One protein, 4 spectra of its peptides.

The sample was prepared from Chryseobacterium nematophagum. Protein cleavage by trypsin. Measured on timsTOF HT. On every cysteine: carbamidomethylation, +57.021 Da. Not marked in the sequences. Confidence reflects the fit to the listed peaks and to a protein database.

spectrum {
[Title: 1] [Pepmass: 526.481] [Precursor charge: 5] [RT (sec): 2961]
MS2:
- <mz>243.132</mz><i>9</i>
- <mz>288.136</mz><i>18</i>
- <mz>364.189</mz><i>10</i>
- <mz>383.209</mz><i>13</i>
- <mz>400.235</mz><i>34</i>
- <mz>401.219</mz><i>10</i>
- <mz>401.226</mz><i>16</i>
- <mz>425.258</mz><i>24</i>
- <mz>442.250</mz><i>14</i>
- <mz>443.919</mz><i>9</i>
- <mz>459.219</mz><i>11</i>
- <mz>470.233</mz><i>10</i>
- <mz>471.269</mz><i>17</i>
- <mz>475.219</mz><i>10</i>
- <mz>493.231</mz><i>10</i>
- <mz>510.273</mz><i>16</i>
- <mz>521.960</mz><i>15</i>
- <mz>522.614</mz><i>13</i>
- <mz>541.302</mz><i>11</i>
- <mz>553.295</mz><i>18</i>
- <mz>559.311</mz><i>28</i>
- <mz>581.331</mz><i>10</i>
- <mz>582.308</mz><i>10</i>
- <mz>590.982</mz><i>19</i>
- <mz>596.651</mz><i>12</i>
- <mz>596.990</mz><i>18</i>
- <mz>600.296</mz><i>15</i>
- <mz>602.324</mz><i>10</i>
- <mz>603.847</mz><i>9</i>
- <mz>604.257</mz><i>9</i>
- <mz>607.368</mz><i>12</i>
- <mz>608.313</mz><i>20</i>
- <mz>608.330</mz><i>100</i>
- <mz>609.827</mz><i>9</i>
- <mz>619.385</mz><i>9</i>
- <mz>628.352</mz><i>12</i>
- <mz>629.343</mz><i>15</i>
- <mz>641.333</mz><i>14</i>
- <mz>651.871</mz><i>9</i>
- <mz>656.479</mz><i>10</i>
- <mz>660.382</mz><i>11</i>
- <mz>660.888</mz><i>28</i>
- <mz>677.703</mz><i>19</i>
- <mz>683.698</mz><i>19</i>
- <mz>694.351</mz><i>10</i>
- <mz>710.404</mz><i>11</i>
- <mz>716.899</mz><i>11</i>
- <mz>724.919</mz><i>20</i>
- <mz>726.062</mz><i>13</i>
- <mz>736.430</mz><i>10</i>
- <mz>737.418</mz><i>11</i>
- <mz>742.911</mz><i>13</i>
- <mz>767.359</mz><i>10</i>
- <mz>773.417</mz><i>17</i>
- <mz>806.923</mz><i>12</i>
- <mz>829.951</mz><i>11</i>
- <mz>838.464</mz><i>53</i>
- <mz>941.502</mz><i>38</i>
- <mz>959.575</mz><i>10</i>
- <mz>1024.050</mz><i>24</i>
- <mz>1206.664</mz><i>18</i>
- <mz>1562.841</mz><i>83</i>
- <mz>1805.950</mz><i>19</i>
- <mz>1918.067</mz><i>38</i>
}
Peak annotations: 400.235: y3 +PQR; 471.269: y4 +A; 608.330: y5 +H; 736.430: y6 +K; 425.258: y7++ +L; 1206.664: y10 +KND; 603.847: y10++; 660.382: y11++ +I; 1562.841: y13 +DQ; 838.464: y14++ +L; 559.311: y14+++; 602.324: y15+++ +E; 1918.067: y16 +L; 1024.050: y17++ +E; 383.209: y3-NH3; 651.871: y11-NH3++; 773.417: y13-NH3++; 829.951: y14-NH3++; 288.136: b3-H2O; 401.219: b4-H2O; 243.132: int EL; 364.189: int SLY; 493.231: int SLYE
Peptide call: AFSLYELELDQIKNDLKHAPQR
Confidence: 99%

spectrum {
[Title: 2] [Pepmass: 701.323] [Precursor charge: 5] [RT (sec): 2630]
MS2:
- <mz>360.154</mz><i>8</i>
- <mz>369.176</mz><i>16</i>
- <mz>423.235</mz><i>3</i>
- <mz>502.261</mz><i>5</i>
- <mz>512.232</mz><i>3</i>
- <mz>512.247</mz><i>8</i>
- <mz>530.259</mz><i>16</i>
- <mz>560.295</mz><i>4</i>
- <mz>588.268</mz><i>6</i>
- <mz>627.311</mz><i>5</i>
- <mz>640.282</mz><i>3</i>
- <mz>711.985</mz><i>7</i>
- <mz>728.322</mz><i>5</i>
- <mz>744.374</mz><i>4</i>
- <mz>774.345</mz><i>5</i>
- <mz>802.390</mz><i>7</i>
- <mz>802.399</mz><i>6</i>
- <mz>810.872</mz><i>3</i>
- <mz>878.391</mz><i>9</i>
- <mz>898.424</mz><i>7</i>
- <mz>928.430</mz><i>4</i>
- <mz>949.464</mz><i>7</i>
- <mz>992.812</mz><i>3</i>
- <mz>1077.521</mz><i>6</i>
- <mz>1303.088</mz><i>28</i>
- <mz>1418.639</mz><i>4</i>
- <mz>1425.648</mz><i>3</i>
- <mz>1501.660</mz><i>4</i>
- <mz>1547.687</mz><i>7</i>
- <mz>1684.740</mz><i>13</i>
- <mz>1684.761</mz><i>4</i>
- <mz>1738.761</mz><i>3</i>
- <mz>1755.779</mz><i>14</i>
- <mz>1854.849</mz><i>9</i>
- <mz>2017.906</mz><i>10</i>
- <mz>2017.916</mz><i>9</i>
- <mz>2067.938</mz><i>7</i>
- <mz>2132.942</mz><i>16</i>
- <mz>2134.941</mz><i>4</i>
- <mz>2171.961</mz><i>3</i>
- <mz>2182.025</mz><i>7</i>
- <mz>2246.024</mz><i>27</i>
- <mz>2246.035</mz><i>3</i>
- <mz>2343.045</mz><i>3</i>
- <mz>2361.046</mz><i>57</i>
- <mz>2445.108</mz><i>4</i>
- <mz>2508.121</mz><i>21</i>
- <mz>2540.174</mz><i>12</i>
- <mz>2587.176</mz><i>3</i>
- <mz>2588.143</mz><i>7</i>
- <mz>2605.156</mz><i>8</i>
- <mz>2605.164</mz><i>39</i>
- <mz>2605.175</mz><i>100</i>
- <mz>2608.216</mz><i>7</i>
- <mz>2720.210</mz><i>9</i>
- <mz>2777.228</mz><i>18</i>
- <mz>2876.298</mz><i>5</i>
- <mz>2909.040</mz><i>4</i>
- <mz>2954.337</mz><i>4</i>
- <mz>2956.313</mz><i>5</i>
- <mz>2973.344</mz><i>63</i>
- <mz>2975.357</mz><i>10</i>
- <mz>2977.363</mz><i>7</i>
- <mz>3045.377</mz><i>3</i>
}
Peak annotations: 423.235: y3 +TFR; 560.295: y4 +H; 802.399: y7 +GAN; 949.464: y8 +F; 1077.521: y9 +Q; 1418.639: y12 +M[+15.9949]GH; 1547.687: y13 +E; 774.345: y13++; 1684.740: y14 +H; 1755.779: y15 +A; 878.391: y15++; 1854.849: y16 +V; 2017.906: y17 +Y; 2132.942: y18 +D; 2246.024: y19 +I; 2361.046: y20 +D; 2508.121: y21 +F; 2605.164: y22 +P; 1303.088: y22++; 2720.210: y23 +D; 2777.228: y24 +G; 2876.298: y25 +V; 2973.344: y26 +P; 530.259: b7; 627.311: b8 +P; 898.424: b11 +VGD; 1738.761: y15-NH3; 2182.025: y19-CH4SO; 2343.045: y20-H2O; 2587.176: y22-H2O; 2588.143: y22-NH3; 2956.313: y26-NH3; 512.247: b7-H2O; 502.261: a7; 360.154: int DPF; 369.176: int PVGD; 588.268: int PFDID
Peptide call: GVTGSGAPVGDPFDIDYVAHEM[+15.9949]GHQFGANHTFR
Confidence: 98%

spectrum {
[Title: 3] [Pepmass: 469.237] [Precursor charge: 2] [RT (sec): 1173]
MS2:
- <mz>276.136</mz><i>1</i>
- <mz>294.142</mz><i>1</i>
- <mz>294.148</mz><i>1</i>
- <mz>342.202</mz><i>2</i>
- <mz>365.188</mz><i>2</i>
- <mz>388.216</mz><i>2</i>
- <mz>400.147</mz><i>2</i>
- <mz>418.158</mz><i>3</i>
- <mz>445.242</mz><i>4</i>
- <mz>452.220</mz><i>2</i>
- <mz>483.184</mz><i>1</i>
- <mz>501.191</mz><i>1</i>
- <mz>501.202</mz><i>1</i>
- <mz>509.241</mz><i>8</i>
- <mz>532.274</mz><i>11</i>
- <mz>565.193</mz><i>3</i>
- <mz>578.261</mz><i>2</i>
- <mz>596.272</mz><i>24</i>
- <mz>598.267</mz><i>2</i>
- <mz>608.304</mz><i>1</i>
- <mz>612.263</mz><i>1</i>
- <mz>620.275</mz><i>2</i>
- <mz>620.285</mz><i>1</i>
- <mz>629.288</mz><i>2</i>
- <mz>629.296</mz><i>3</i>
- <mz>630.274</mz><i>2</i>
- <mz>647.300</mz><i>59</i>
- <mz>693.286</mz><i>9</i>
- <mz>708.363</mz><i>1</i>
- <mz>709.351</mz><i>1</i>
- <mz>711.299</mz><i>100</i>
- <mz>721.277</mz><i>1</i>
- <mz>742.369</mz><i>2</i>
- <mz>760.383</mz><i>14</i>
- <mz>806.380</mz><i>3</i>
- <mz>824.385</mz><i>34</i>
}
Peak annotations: 294.148: y2 +M[+15.9949]K; 365.188: y3 +A; 452.220: y4 +S; 509.241: y5 +G; 596.272: y6 +S; 711.299: y7 +D; 824.385: y8 +L; 342.202: b3 +LLD; 445.242: y5-CH4SO; 532.274: y6-CH4SO; 578.261: y6-H2O; 647.300: y7-CH4SO; 693.286: y7-H2O; 760.383: y8-CH4SO; 806.380: y8-H2O
Peptide call: LLDSGSAM[+15.9949]K
Confidence: 99%

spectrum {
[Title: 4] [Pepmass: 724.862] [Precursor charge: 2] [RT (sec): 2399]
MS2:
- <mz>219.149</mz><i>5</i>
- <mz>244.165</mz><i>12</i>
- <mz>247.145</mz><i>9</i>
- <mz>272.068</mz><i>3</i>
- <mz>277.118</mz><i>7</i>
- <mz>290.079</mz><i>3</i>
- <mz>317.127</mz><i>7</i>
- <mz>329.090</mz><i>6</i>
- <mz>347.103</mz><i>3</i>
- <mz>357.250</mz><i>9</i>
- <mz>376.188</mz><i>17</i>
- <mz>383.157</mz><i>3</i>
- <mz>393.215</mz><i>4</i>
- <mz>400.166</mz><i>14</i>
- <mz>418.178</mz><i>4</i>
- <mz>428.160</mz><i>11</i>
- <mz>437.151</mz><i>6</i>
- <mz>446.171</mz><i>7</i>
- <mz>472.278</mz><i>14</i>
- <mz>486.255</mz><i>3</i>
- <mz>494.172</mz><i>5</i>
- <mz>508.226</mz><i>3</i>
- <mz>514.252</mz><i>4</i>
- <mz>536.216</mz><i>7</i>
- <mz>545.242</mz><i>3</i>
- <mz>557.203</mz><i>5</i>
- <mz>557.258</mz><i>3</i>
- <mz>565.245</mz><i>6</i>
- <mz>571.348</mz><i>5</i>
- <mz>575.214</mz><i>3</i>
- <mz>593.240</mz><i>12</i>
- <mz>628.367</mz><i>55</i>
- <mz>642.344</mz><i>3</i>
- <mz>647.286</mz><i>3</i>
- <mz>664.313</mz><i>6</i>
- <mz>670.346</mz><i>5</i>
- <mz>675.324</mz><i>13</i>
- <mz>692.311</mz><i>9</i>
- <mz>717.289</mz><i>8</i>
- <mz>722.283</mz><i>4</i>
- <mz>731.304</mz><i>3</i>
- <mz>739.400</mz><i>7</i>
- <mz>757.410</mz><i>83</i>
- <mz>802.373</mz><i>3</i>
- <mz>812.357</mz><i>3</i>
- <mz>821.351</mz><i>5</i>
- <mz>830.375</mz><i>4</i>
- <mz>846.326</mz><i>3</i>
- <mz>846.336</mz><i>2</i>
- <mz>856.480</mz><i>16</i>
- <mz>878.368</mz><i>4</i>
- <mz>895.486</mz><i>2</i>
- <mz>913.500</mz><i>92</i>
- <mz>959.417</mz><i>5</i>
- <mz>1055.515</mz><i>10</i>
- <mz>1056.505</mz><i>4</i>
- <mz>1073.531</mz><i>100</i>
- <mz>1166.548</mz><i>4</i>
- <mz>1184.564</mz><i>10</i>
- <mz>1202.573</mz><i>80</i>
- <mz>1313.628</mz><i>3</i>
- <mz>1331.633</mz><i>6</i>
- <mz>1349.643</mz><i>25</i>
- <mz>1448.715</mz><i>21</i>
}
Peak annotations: 244.165: y2 +PK; 357.250: y3 +L; 472.278: y4 +D; 571.348: y5 +V; 628.367: y6 +G; 757.410: y7 +E; 856.480: y8 +V; 913.500: y9 +G; 1073.531: y10 +C; 1202.573: y11 +E; 1349.643: y12 +F; 675.324: y12++; 247.145: b2 +VF; 376.188: b3 +E; 536.216: b4 +C; 593.240: b5 +G; 692.311: b6 +V; 821.351: b7 +E; 878.368: b8 +G; 739.400: y7-H2O; 895.486: y9-H2O; 1055.515: y10-H2O; 1056.505: y10-NH3; 1184.564: y11-H2O; 1331.633: y12-H2O; 219.149: a2; 508.226: a4; 565.245: a5; 664.313: a6; 1448.715: prec; 272.068: int EC-H2O; 277.118: int FE; 290.079: int EC; 317.127: int CGV; 329.090: int ECG-H2O; 347.103: int ECG; 437.151: int FEC; 446.171: int ECGV; 494.172: int FECG
Peptide call: VFECGVEGVDLPK
Confidence: 99%

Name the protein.
T9SS C-terminal target domain-containing protein (D1632_16740, A0A3M7L8S5).

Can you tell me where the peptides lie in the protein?
AFSLYELELDQIKNDLKHAPQR (46-67), VFECGVEGVDLPK (169-181), LLDSGSAMK (182-190), GVTGSGAPVGDPFDIDYVAHEMGHQFGANHTFR (317-349).

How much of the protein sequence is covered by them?
11% coverage, from 77 of 732 residues.